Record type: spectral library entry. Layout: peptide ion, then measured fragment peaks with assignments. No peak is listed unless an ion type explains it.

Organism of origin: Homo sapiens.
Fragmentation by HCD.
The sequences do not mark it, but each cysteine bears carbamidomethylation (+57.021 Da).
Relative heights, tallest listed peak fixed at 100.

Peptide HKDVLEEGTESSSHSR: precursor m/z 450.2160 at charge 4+
110.072 45 imm H
131.082 13 internal-GT-CO
141.067 19 internal-GT-H2O
159.077 9 internal-GT
175.120 24 y1
203.104 9 internal-TE-CO
213.089 11 internal-TE-H2O
215.140 8 internal-LE-CO
225.099 7 internal-SH
231.099 17 internal-TE
241.083 19 internal-EE-H2O
243.135 8 internal-LE
248.153 9 b2-H2O
259.094 8 internal-EE
262.153 54 y2
266.163 11 b2
287.143 5 y5^2+
330.657 15 y6^2+
363.179 12 b3-H2O
381.192 10 b3
386.175 13 y7-H2O^2+
395.180 7 y7^2+
399.212 34 y3
452.264 6 a4
465.210 9 y9-H2O^2+
474.215 16 y9^2+
480.260 11 b4
486.245 49 y4
555.269 7 y5-H2O
573.277 51 y5
593.344 6 b5
642.298 13 y6-H2O
660.310 100 y6
771.336 14 y7-H2O
789.352 35 y7
947.416 9 y9
Match probability: 0.99

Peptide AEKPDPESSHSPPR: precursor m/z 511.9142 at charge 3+
102.054 3 imm E
110.070 9 imm H
173.091 17 a2
175.118 5 y1
185.091 8 internal-SP
199.106 3 internal-PE-CO
201.086 7 b2
213.086 15 internal-PD
225.097 2 internal-SH
227.102 2 internal-PE
240.132 19 internal-EK-H2O
258.142 3 internal-EK
297.158 7 y5^2+
314.132 2 internal-PES
341.180 7 internal-KPD
369.223 22 y3
384.192 8 y7^2+
445.218 29 y12^3+
448.712 3 y8^2+
456.254 26 y4
488.232 14 y9-H2O^2+
497.238 100 y9^2+
505.908 3 precursor-H2O^3+
506.240 4 precursor-NH3^3+
541.255 7 b5
545.744 5 y10-H2O^2+
554.752 20 y10^2+
583.260 3 b11^2+
593.311 10 y5
594.267 9 y11-H2O^2+
603.277 81 y11^2+
625.255 3 internal-PESSHS
667.324 15 y12^2+
680.347 7 y6
767.373 13 y7
896.413 5 y8
941.410 6 b9
993.469 27 y9
1108.498 5 y10
Match probability: 0.99

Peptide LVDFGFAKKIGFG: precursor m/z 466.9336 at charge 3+
120.082 56 imm F
185.166 100 a2
187.108 7 internal-VD-CO
200.140 14 internal-AK
205.098 10 y2-H2O
213.161 19 b2
215.103 9 internal-VD
235.109 86 internal-DF-CO
263.104 25 internal-DF
320.125 29 internal-DFG
328.189 4 b3
352.166 4 internal-FGF
360.725 4 y7^2+
434.261 11 y8^2+
446.279 4 internal-KIGF
462.771 33 y9^2+
521.311 28 y5
536.306 37 y10^2+
584.814 3 y11-H2O^2+
593.819 39 y11^2+
643.353 11 y12^2+
643.855 12 y12^2+ 13C
649.406 24 y6
720.443 44 y7
867.513 17 y8
924.534 54 y9
1071.603 6 y10
1186.625 3 y11
Match probability: 0.98

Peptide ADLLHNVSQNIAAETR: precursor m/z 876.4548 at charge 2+
110.071 22 imm H
252.108 10 internal-HN
276.167 25 y2
300.155 28 b3
405.211 10 y3
476.244 9 y4
522.303 11 a5
547.283 20 y5
550.302 33 b5
664.343 29 b6
670.341 67 y12^2+
763.402 16 b7
783.427 8 y14^2+
867.454 7 precursor-H2O^2+
867.941 21 precursor-NH3^2+
902.469 9 y8
989.500 79 y9
1088.566 48 y10
1202.617 100 y11
1339.664 38 y12
Match probability: 0.99